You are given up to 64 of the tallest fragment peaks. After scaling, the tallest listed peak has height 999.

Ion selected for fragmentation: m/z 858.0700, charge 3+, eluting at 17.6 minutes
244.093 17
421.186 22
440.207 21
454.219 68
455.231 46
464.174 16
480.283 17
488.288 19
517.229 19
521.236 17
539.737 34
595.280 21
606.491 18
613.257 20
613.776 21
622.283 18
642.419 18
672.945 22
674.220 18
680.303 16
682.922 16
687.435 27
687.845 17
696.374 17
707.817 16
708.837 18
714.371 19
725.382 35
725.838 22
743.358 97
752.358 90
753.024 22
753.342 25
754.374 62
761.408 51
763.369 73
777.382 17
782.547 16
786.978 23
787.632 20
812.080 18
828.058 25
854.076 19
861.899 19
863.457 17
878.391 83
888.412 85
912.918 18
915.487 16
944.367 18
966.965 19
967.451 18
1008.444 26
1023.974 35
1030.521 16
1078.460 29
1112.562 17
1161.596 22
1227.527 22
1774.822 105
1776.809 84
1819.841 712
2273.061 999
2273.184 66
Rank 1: DAIPENLPPLTADFAEDK(glut)DVC(cam)K
Confidence: 30%
Other contenders: DAIPENLPPLTADFAEDKDVC(cam)K(glut) (prob. 5%); another sequence or form (prob. 65%)
Precursor neutral mass: 2571.188 Da
Peak assignments under the best match:
2273.061  y19
1819.841  y15
878.391  y6
763.369  y5
1023.974  y17²⁺
539.737  y8²⁺
1078.460  y8
1161.596  b11
966.965  y16²⁺
861.899  y14²⁺
622.283  b6-H2O
244.093  internal EN
480.283  internal PPLTA
521.236  y4

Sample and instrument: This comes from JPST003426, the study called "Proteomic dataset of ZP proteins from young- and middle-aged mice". Sample origin: Mus musculus. Sample details: material: zona pellucida from MII oocytes. Digestion enzyme: trypsin.